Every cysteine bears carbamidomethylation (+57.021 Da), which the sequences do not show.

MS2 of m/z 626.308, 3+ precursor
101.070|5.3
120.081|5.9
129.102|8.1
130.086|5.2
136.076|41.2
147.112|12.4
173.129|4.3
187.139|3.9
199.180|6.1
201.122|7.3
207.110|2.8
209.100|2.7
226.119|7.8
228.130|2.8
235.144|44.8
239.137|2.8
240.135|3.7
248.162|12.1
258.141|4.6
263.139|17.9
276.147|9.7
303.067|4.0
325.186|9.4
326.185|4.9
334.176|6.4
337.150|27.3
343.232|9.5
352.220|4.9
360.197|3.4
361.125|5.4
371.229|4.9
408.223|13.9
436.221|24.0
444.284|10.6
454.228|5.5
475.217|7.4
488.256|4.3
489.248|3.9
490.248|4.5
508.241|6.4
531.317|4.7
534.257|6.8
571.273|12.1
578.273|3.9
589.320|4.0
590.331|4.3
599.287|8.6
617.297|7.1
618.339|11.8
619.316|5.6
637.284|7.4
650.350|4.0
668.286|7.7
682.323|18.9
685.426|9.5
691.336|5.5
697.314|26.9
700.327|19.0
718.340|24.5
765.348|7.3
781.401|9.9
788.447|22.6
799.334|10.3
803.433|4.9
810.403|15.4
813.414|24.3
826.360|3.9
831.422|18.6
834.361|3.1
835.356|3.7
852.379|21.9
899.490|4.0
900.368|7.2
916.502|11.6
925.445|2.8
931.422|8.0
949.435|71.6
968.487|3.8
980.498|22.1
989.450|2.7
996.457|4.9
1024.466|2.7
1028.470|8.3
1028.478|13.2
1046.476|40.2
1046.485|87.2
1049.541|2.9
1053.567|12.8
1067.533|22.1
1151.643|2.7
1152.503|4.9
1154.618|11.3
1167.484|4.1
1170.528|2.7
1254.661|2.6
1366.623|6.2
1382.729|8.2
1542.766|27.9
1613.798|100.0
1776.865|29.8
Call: EPQVYTLPPSQEEMTK
Confidence: very strong, 99%
Could also be: none close
PTMs: none
Formula: C82H129N19O29S
Theoretical neutral mass: 1875.8924 Da
Matched intensity: 41%
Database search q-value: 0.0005
Species: Homo sapiens
Residues the ladder does not order: E1-V4, E13-M14
Fragment matches: 101.070 (Imm-Q) | 129.102 (y1-H2O) | 130.086 (y1-NH3) | 136.076 (Imm-Y) | 147.112 (y1) | 248.162 (y2) | 325.186 (PQV internal) | 337.150 (b3-H2O) | 436.221 (b4-H2O) | 454.228 (b4) | 475.217 (y8++) | 508.241 (y4) | 571.273 (y10-H2O++) | 599.287 (b5-H2O) | 617.297 (b5) | 637.284 (y5) | 668.286 (PPSQEE internal) | 700.327 (b6-H2O) | 718.340 (b6) | 765.348 (y6) | 803.433 (a7) | 813.414 (b7-H2O) | 831.422 (b7) | 834.361 (y7-H2O) | 835.356 (y7-NH3) | 852.379 (y7) | 931.422 (y8-H2O) | 949.435 (y8) | 1028.470 (y9-H2O) | 1046.485 (y9)

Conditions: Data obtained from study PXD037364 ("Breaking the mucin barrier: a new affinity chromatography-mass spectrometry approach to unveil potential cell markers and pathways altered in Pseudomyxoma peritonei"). The study covers Homo sapiens and Trypanosoma cruzi cruzi. Proteolytic enzyme: trypsin. Which instrument? TripleTOF 6600.